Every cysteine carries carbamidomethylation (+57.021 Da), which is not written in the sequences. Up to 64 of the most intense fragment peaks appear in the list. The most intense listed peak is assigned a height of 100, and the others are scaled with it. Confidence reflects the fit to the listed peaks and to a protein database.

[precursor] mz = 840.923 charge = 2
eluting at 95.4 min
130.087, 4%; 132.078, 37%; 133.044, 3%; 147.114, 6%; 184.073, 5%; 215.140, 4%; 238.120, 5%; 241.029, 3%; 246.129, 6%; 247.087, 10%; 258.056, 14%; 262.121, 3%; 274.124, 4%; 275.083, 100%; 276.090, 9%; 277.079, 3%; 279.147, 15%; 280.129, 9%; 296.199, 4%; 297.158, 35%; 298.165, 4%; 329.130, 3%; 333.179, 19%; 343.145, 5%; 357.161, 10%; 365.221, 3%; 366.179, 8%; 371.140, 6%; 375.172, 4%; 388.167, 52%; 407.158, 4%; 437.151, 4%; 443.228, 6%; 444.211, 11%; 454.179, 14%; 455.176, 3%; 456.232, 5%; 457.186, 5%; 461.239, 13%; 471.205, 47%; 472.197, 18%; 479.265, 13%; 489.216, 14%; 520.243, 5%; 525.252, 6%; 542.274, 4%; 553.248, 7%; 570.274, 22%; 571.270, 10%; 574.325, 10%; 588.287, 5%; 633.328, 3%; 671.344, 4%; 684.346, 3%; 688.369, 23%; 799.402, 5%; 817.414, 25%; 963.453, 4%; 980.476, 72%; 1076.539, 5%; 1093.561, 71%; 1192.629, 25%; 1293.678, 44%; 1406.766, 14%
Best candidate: NCITVIYENLQGEK
Estimated confidence: near certain, 99%
Alternative assignments: -
Modifications: only the fixed ones | Elemental formula: C72H117N19O25S | Calculated monoisotopic mass: 1679.8189 Da | Matched intensity: 73% | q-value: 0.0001 | Protein: Secreted cystatin, putative (8053082, B7PKZ0) | Protein positions: 110-123 | Species: Ixodes scapularis | Observed mass: 1679.831 Da | Residues whose order the peaks leave open: N1-C2, G12-E13
Peaks accounted for:
130.087, 4% [y1-NH3]; 132.078, 37% [?]; 133.044, 3% [immonium C(cam)]; 147.114, 6% [y1]; 184.073, 5% [?]; 215.140, 4% [internal IT]; 238.120, 5% [?]; 241.029, 3% [?]; 246.129, 6% [internal CI-CO]; 247.087, 10% [a2]; 258.056, 14% [b2-NH3]; 262.121, 3% [?]; 274.124, 4% [internal CI]; 275.083, 100% [b2]; 276.090, 9% [?]; 277.079, 3% [?]; 279.147, 15% [?]; 280.129, 9% [?]; 296.199, 4% [?]; 297.158, 35% [?]; 298.165, 4% [?]; 329.130, 3% [?]; 333.179, 19% [y3]; 343.145, 5% [?]; 357.161, 10% [internal CIT-H2O]; 365.221, 3% [?]; 366.179, 8% [?]; 371.140, 6% [b3-NH3]; 375.172, 4% [internal CIT]; 388.167, 52% [b3]; 407.158, 4% [internal YEN]; 437.151, 4% [?]; 443.228, 6% [y4-H2O]; 444.211, 11% [y4-NH3]; 454.179, 14% [?]; 455.176, 3% [?]; 456.232, 5% [?]; 457.186, 5% [?]; 461.239, 13% [y4]; 471.205, 47% [b4-H2O]; 472.197, 18% [?]; 479.265, 13% [?]; 489.216, 14% [b4]; 520.243, 5% [internal IYEN]; 525.252, 6% [?]; 542.274, 4% [?]; 553.248, 7% [?]; 570.274, 22% [b5-H2O]; 571.270, 10% [?]; 574.325, 10% [y5]; 588.287, 5% [b5]; 633.328, 3% [?]; 671.344, 4% [y6-NH3]; 684.346, 3% [b6-NH3]; 688.369, 23% [y6]; 799.402, 5% [y7-H2O]; 817.414, 25% [y7]; 963.453, 4% [y8-NH3]; 980.476, 72% [y8]; 1076.539, 5% [y9-NH3]; 1093.561, 71% [y9]; 1192.629, 25% [y10]; 1293.678, 44% [y11]; 1406.766, 14% [y12]

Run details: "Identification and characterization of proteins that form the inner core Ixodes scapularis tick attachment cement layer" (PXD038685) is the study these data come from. The study's record names Ixodes scapularis and Oryctolagus cuniculus. Laser-captured cement from skin cryosections extracted in urea buffer, reduced (TCEP), alkylated (iodoacetamide), trypsin-digested in solution; nanoflow reversed-phase C18 LC-MS/MS on Easy NanoLC II with Q Exactive, searched against tick and rabbit proteins. Recorded for this sample: extract: urea protein extract, trypsin digest. The protein sample was treated with trypsin for digestion. Spectrometer: Q Exactive HF.